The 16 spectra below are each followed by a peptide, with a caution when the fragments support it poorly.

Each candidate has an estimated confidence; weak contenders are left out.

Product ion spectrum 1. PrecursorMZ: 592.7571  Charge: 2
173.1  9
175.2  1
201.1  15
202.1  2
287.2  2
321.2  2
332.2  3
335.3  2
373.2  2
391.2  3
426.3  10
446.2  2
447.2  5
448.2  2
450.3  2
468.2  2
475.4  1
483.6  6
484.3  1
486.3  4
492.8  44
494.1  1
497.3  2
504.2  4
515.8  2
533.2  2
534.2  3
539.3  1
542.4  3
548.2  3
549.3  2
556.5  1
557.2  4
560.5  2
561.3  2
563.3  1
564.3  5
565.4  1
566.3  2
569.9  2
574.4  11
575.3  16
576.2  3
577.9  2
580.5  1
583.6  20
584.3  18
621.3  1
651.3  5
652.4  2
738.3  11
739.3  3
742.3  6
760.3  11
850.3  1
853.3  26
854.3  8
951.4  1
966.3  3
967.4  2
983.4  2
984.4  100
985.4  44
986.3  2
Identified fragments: 564.3: y5; 651.3: y6 +S; 738.3: y7 +S; 853.3: y8 +D; 984.4: y9 +M; 492.8: y9^2; 542.4: y10^2 +V; 201.1: b2 +TV; 332.2: b3 +M; 447.2: b4 +D; 534.2: b5 +S; 966.3: y9-H2O; 173.1: a2; 583.6: p-H2O^2; 448.2: b4 iso1; 565.4: y5 iso1; 652.4: y6 iso1; 739.3: y7 iso1; 854.3: y8 iso1; 985.4: y9 iso1
Peptide call: TVMDSSNDTSK, 0.99
Mods: none
Cleavages seen: 6 of 10
Protein's organism: Magallana gigas

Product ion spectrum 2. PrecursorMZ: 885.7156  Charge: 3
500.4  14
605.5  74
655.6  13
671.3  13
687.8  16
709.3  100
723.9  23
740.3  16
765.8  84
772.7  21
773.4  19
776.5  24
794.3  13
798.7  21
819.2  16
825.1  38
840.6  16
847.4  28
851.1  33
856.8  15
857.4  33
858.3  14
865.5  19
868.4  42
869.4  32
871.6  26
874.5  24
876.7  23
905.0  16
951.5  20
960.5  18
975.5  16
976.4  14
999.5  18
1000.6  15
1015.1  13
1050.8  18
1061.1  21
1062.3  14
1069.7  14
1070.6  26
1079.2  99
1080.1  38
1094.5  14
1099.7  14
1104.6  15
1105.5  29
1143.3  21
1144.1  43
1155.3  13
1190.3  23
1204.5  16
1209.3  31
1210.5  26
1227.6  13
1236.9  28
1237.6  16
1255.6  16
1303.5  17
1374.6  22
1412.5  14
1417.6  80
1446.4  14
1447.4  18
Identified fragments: 740.3: y6; 871.6: y7 +M; 999.5: y8 +Q; 500.4: y8^2; 605.5: y10^2 +PL; 960.5: y16^2; 1070.6: b9; 723.9: b12^2 +YNV; 772.7: b13^2 +P; 776.5: b7-NH3
Peptide call: DDLDYNGYNYNVPLQMYDNNSK, 0.90
Mods: none
Cleavages seen: 7 of 21

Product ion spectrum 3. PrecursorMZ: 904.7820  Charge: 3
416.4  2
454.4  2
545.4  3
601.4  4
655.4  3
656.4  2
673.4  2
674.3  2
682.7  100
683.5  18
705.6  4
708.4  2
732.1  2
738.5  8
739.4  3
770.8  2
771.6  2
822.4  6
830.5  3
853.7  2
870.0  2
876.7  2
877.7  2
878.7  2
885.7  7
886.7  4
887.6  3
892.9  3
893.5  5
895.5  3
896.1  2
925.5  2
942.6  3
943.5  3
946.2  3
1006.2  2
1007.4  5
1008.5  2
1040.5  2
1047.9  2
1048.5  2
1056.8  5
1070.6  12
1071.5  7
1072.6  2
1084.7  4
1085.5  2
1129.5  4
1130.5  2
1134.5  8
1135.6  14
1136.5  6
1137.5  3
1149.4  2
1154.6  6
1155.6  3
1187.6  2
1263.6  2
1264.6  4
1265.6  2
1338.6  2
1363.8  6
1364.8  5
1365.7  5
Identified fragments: 545.4: y4; 708.4: y5 +Y; 822.4: y6 +N; 893.5: y7 +A; 1007.4: y8 +N; 1154.6: y9 +F; 885.7: y14^2; 1056.8: y17^2 +TQL; 601.4: b5; 830.5: b7 +TQ; 943.5: b8 +L; 1129.5: b9 +W; 1084.7: b18^2; 1008.5: y8 iso1; 1130.5: b9 iso1; 1155.6: y9 iso1
Peptide call: ETEQITQLWQTSLFNANYEIQR, 0.99
Mods: none
Cleavages seen: 10 of 21

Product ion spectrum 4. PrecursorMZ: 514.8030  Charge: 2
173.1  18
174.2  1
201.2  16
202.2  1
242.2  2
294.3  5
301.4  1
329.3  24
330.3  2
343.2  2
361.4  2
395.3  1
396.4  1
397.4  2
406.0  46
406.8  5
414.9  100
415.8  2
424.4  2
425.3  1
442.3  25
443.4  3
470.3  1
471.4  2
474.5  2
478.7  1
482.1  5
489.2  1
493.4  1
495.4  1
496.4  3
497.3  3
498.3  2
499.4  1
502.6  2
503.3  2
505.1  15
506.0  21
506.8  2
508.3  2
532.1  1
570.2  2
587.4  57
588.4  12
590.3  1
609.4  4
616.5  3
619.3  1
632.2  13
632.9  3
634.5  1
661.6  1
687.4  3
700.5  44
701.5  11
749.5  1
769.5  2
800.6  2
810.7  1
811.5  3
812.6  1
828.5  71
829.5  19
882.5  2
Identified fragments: 587.4: y5; 294.3: y5^2; 700.5: y6 +L; 828.5: y7 +Q; 414.9: y7^2; 201.2: b2 +SI; 329.3: b3 +Q; 442.3: b4 +L; 882.5: b8; 242.2: y2-H2O; 811.5: y7-NH3; 424.4: b4-H2O; 173.1: a2; 506.0: p-H2O^2; 443.4: b4 iso1; 588.4: y5 iso1; 701.5: y6 iso1; 812.6: y7-NH3 iso1; 829.5: y7 iso1
Peptide call: SIQLPETIK, 0.99
Mods: none
Cleavages seen: 4 of 8

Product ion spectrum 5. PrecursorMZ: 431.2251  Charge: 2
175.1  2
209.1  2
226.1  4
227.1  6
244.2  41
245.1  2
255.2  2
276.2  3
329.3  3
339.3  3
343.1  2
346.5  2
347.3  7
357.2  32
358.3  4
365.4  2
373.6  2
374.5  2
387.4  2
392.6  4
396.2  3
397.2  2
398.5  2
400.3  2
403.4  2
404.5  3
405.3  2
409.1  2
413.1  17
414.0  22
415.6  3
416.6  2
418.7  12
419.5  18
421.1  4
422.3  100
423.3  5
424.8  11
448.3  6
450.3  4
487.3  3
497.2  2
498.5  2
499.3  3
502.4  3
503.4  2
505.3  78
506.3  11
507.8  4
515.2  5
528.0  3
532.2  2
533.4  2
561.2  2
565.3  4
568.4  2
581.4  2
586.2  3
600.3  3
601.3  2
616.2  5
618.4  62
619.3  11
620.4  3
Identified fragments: 175.1: y1 +R; 276.2: y2 +T; 347.3: y3 +A; 448.3: y4 +T; 505.3: y5 +G; 618.4: y6 +I; 244.2: b2 +DQ; 357.2: b3 +I; 515.2: b5 +GT; 586.2: b6 +A; 600.3: y6-H2O; 226.1: b2-H2O; 227.1: b2-NH3; 396.2: b4-H2O; 422.3: p-H2O^2; 358.3: b3 iso1; 506.3: y5 iso1; 619.3: y6 iso1
Peptide call: DQIGTATR, 0.99
Mods: none
Cleavages seen: 6 of 7

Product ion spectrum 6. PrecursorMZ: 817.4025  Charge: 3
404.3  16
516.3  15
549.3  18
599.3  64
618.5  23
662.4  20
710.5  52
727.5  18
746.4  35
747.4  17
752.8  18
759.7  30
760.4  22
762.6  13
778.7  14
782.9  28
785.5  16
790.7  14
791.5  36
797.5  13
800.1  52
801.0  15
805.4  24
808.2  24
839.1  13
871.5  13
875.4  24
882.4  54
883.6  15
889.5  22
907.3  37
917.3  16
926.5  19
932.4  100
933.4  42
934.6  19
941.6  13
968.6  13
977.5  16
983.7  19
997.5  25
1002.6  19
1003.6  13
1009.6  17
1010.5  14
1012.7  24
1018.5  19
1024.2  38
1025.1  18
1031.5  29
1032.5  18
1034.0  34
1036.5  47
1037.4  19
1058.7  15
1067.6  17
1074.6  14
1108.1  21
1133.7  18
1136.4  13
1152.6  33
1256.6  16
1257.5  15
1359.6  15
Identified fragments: 404.3: y4; 747.4: y7 +EDV; 875.4: y8 +Q; 932.4: y9 +G; 1031.5: y10 +V; 516.3: y10^2; 727.5: y13^2 +MQY; 941.6: y17^2; 1133.7: y20^2 +PTW; 926.5: b8; 997.5: b9 +A; 1256.6: b11 +MQ; 710.5: b12^2 +Y; 759.7: b13^2 +V; 1024.2: b18^2; 1067.6: b19^2 +S; 1152.6: b21^2 +VA; 1108.1: b20-H2O^2; 933.4: y9 iso1; 1032.5: y10 iso1; 1257.5: b11 iso1
Peptide call: LAPTWEDLAMQYVGQEDVSVAK, 0.99
Mods: none
Cleavages seen: 12 of 21

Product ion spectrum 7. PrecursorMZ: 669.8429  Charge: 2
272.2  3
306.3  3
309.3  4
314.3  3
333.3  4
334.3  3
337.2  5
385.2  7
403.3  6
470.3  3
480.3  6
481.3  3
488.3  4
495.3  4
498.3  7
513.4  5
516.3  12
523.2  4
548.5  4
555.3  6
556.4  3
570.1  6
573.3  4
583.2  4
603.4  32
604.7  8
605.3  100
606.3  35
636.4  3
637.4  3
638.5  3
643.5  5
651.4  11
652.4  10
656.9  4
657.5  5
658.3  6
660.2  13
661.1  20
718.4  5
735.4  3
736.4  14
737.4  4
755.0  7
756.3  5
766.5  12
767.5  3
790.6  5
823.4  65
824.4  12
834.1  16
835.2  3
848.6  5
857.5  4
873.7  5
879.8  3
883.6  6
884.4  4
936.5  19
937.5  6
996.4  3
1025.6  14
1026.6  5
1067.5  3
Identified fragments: 603.4: y5; 766.5: y6 +Y; 823.4: y7 +G; 936.5: y8 +I; 605.3: y11^2 +AAM; 272.2: b3 +EAA; 516.3: b5 +MI; 573.3: b6 +G; 736.4: b7 +Y; 385.2: b4-H2O; 498.3: b5-H2O; 555.3: b6-H2O; 718.4: b7-H2O; 661.1: p-H2O^2; 556.4: b6-H2O iso1; 737.4: b7 iso1; 767.5: y6 iso1; 824.4: y7 iso1; 937.5: y8 iso1
Peptide call: EAAMIGYPVM[+15.9949]IK, 0.99
Mods: oxidation on M10
Cleavages seen: 6 of 11

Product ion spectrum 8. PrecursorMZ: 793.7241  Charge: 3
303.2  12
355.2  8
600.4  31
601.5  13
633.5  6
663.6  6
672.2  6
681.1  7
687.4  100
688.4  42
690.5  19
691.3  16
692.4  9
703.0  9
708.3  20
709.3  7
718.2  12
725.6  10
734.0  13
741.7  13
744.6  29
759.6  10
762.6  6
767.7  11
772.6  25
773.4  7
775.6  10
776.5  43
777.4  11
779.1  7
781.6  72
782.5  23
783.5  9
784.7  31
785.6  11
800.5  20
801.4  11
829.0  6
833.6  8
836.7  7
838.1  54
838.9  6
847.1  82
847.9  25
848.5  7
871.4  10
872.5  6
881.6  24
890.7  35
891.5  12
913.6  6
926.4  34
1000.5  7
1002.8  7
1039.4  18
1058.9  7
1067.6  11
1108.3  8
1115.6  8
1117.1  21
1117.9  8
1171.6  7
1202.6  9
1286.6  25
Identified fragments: 600.4: y5; 687.4: y6 +S; 800.5: y7 +L; 913.6: y8 +L; 1000.5: y9 +S; 1115.6: y10 +D; 836.7: y15^2; 708.3: b6; 690.5: b12^2; 734.0: b13^2 +S; 847.1: b15^2 +LL; 890.7: b16^2 +S; 1067.6: b19^2 +PQE; 1117.1: b20^2 +V; 779.1: y14-H2O^2; 781.6: b14-H2O^2; 838.1: b15-H2O^2; 881.6: b16-H2O^2; 601.5: y5 iso1; 688.4: y6 iso1; 709.3: b6 iso1; 801.4: y7 iso1
Peptide call: YTEKGEPTETQDSLLSPQEVK, 0.99
Mods: none
Cleavages seen: 9 of 20
Protein's organism: Magallana gigas

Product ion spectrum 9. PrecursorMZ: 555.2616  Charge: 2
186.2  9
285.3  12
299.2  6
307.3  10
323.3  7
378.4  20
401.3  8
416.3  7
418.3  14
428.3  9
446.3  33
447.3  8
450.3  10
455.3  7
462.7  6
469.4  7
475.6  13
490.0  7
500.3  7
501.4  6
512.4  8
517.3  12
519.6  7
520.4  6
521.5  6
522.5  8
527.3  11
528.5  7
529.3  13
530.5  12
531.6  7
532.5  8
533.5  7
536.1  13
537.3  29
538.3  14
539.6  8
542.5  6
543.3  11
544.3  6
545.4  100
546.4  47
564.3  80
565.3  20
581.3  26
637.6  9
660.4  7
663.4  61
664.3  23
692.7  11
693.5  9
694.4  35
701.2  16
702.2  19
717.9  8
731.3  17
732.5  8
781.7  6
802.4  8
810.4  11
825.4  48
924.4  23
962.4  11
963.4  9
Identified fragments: 450.3: y4; 581.3: y5 +M; 694.4: y6 +I; 825.4: y7 +M; 924.4: y8 +V; 462.7: y8^2; 186.2: b2 +AN; 285.3: b3 +V; 416.3: b4 +M; 529.3: b5 +I; 660.4: b6 +M; 564.3: y5-NH3; 512.4: b5-NH3; 565.3: y5-NH3 iso1
Peptide call: ANVMIMMGDK, 0.99
Mods: none
Cleavages seen: 5 of 9

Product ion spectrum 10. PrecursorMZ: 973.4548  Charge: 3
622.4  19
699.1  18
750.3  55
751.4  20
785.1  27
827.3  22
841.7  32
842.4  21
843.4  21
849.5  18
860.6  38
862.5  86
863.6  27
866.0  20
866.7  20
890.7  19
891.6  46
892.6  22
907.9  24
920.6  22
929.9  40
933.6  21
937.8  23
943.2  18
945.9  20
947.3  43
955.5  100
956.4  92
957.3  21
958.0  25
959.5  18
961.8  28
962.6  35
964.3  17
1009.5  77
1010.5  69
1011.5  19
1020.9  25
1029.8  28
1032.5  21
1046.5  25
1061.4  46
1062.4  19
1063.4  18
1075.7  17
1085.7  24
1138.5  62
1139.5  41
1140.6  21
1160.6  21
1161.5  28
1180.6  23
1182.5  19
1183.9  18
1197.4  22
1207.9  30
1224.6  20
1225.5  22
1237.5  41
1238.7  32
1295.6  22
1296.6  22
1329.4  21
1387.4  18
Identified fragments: 862.5: y8; 1009.5: y9 +F; 1138.5: y10 +E; 1237.5: y11 +V; 929.9: y17^2; 622.4: b5; 750.3: b6 +Q; 1061.4: b9 +PDV; 1224.6: b10 +Y; 1295.6: b11 +A; 785.1: b14^2 +TGD; 841.7: b15^2 +I; 955.5: b17^2 +VE; 1207.9: b21^2; 751.4: b6 iso1; 863.6: y8 iso1; 1062.4: b9 iso1; 1139.5: y10 iso1; 1238.7: y11 iso1
Peptide call: M[+15.9949]MQTNQPDVYATGDIVEFPLFSVGDK, 0.45; alternatively MM[+15.9949]QTNQPDVYATGDIVEFPLFSVGDK, 0.45
The doubt is over which residue is modified.

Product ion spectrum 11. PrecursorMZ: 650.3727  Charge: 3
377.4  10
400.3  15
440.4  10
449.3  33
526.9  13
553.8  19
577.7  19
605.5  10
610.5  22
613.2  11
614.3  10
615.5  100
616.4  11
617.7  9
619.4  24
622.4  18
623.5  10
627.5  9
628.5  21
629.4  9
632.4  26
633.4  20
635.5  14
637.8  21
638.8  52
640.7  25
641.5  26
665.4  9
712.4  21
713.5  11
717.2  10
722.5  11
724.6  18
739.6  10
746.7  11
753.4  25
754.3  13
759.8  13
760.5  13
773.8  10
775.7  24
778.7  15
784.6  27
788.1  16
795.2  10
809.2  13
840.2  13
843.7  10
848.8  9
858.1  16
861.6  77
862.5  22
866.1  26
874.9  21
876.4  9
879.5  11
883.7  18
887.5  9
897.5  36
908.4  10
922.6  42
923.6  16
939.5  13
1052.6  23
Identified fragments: 400.3: y3 +PQR; 897.5: y8; 449.3: y8^2; 619.4: y11^2 +LNI; 613.2: b6; 712.4: b7 +V; 939.5: b9 +LN; 1052.6: b10 +I; 526.9: b10^2; 775.7: b15^2; 713.5: b7 iso1
Peptide call: TVLVAEVLNIPTAEVPQR, 0.90
Mods: none
Cleavages seen: 5 of 17

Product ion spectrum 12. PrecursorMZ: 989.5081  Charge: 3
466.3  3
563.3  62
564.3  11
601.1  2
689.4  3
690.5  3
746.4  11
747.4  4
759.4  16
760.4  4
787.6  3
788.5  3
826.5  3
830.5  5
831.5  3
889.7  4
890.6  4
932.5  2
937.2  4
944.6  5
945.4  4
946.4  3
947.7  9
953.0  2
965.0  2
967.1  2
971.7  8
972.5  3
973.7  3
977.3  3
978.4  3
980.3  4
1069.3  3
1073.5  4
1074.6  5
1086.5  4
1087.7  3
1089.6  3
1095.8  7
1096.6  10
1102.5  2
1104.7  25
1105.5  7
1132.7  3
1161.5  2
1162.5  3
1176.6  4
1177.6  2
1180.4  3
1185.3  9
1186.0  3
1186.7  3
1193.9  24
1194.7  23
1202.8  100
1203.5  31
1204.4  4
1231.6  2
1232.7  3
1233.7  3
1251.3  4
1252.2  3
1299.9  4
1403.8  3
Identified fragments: 466.3: y4; 563.3: y5 +P; 759.4: y7 +PV; 830.5: y8 +A; 944.6: y9 +N; 1073.5: y10 +E; 1403.8: y13 +SNE; 947.7: b17^2; 1104.7: b20^2 +ENA; 1202.8: b22^2 +PV; 1251.3: b23^2 +P; 1193.9: b22-H2O^2 or b22-NH3^2; 564.3: y5 iso1; 760.4: y7 iso1; 831.5: y8 iso1; 945.4: y9 iso1
Peptide call: STVINHPPPVNFFISNEENAPVPPPPR, 0.90
Mods: none
Cleavages seen: 7 of 26

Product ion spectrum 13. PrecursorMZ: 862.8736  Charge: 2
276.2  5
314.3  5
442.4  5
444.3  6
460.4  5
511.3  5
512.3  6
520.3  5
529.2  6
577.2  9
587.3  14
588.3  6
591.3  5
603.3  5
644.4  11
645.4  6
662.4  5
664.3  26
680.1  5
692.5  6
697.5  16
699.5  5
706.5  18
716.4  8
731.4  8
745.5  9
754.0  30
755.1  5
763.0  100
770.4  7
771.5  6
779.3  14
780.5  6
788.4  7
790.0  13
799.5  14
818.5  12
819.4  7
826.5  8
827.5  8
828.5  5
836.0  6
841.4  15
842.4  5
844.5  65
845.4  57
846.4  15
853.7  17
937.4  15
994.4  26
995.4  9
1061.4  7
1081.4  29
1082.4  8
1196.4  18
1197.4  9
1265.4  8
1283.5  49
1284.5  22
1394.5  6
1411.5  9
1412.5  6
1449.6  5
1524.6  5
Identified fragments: 276.2: y2 +EK; 520.3: y4 +DE; 577.2: y5 +G; 664.3: y6 +S; 779.3: y7 +D; 937.4: y9 +AS; 994.4: y10 +G; 1081.4: y11 +S; 1196.4: y12 +D; 1283.5: y13 +S; 1411.5: y14 +Q; 706.5: y14^2; 1524.6: y15 +L; 763.0: y15^2; 314.3: b3 +TVL; 442.4: b4 +Q; 529.2: b5 +S; 644.4: b6 +D; 731.4: b7 +S; 788.4: b8 +G; 1061.4: b11 +ASD; 1449.6: b15; 1265.4: y13-H2O; 1394.5: y14-NH3; 697.5: y14-H2O^2; 754.0: y15-H2O^2; 511.3: b5-H2O; 512.3: b5-NH3; 770.4: b8-H2O; 841.4: b9-H2O; 853.7: p-H2O^2; 645.4: b6 iso1; 780.5: y7 iso1; 995.4: y10 iso1; 1082.4: y11 iso1; 1197.4: y12 iso1; 1284.5: y13 iso1; 1412.5: y14 iso1
Peptide call: TVLQSDSGASDSGDEEK, 0.99
Mods: none
Cleavages seen: 12 of 16

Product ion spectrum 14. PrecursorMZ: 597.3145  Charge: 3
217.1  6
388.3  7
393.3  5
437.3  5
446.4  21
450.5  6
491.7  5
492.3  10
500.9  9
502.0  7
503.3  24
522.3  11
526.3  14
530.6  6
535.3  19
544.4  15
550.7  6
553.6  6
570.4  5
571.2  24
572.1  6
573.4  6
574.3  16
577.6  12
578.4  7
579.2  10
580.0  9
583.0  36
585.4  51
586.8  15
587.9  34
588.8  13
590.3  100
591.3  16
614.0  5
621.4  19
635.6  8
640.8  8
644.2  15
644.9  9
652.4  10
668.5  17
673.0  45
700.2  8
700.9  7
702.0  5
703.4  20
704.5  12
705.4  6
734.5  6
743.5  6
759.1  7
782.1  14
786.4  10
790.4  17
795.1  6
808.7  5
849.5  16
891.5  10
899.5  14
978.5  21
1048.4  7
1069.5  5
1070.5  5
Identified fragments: 388.3: y3 +NVR; 503.3: y4 +D; 590.3: y5 +S; 703.4: y6 +I; 790.4: y7 +S; 891.5: y8 +T; 446.4: y8^2; 782.1: y14^2; 786.4: b7; 899.5: b8 +I; 500.9: b9^2 +T; 544.4: b10^2 +S; 644.2: b12^2 +IS; 437.3: y8-H2O^2; 1070.5: b10-NH3; 535.3: b10-H2O^2; 591.3: y5 iso1
Peptide call: LNSDKDIITSISDNVR, 0.99
Mods: none
Cleavages seen: 8 of 15

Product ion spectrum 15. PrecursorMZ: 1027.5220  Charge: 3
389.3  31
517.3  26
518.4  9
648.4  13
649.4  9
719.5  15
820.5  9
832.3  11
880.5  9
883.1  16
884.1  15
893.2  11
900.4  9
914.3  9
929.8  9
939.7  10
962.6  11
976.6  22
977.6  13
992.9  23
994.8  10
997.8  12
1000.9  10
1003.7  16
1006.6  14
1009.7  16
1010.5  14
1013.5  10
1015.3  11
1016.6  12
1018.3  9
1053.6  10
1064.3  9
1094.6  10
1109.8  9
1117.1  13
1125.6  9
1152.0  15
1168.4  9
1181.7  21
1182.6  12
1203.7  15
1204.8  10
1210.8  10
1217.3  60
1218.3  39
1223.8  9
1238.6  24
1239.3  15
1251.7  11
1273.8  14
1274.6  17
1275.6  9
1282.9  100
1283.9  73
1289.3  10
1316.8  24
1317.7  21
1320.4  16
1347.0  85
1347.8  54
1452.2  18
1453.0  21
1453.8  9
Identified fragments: 389.3: y3 +PLC[+57.0215]; 517.3: y4 +K; 648.4: y5 +M; 719.5: y6 +A; 883.1: y15^2; 939.7: y16^2 +L; 1003.7: y17^2 +Q; 820.5: b7; 976.6: b9 +GV; 1203.7: b11 +VQ; 1316.8: b12 +L; 1181.7: b21^2; 1217.3: b22^2 +A; 1282.9: b23^2 +M; 1347.0: b24^2 +K; 1273.8: b23-H2O^2; 518.4: y4 iso1; 977.6: b9 iso1; 1204.8: b11 iso1; 1317.7: b12 iso1
Peptide call: DVNQHILGVVQLPLTC[+57.0215]AENM[+15.9949]IAMKPLC[+57.0215], 0.99
Mods: carbamidomethylation on C16, oxidation on M20 and carbamidomethylation on C27
Cleavages seen: 9 of 26

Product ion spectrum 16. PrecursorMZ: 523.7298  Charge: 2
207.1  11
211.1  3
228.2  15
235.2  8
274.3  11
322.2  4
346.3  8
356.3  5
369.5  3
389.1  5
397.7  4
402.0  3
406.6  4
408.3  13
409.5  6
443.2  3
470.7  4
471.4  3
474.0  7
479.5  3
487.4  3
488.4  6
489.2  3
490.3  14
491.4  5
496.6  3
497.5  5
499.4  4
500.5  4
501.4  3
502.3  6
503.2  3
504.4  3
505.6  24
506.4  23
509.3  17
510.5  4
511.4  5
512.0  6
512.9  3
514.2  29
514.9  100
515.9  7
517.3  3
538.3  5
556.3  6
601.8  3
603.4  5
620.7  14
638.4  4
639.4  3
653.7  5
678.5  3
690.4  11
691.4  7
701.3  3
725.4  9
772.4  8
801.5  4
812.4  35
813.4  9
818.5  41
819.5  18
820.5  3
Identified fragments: 346.3: y3 +GNR; 509.3: y4 +Y; 638.4: y5 +E; 725.4: y6 +S; 812.4: y7 +S; 235.2: b2 +SF; 322.2: b3 +S; 538.3: b5 +SE; 701.3: b6 +Y; 207.1: a2; 514.9: p-H2O^2; 510.5: y4 iso1; 813.4: y7 iso1
Peptide call: SFSSEYGNR, 0.99
Mods: none
Cleavages seen: 5 of 8

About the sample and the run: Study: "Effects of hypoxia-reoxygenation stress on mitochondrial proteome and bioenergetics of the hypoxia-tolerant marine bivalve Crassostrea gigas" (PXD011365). Sample from Magallana gigas. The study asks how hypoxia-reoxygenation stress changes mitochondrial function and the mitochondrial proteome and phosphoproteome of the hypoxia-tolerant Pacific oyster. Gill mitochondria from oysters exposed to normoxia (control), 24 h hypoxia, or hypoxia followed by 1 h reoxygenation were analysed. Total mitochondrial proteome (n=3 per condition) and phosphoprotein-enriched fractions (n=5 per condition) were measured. The protease here was trypsin. Low-resolution MS/MS; allow 0.5 m/z on fragment masses.